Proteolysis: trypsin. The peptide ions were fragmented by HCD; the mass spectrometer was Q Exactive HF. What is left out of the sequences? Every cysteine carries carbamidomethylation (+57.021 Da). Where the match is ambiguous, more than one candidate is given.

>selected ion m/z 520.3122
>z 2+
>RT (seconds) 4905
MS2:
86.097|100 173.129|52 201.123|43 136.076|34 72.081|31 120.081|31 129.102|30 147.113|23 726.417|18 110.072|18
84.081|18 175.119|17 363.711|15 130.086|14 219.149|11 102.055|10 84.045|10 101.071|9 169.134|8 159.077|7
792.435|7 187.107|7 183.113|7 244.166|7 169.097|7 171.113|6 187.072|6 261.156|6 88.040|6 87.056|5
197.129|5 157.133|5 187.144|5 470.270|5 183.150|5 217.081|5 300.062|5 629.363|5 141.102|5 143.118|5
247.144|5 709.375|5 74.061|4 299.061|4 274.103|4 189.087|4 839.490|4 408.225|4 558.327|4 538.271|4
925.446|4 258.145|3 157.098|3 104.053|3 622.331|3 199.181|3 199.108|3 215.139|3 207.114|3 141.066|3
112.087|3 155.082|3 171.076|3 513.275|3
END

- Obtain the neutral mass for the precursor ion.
  1038.610 Da, found by subtracting 1.00728 from the m/z and multiplying the difference by 2.

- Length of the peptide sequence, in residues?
  10 residues.

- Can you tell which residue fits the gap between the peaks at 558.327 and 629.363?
  They sit 71.036 apart, and that matches alanine (A) (residue mass 71.037).

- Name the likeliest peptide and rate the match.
  TVLPALNSPK (confidence 99%)

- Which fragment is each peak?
  72.081 -> imm(V), 74.061 -> a1+, 84.081 -> imm(K-NH3), 86.097 -> imm(L/I), 87.056 -> imm(N), 129.102 -> y1-H2O+, 130.086 -> y1-NH3+, 141.102 -> internal PA-CO, 147.113 -> y1+, 169.097 -> internal PA, 173.129 -> a2+, 183.113 -> b2-H2O+, 201.123 -> b2+, 244.166 -> y2+, 363.711 -> y7++, 558.327 -> y5+, 629.363 -> y6+, 726.417 -> y7+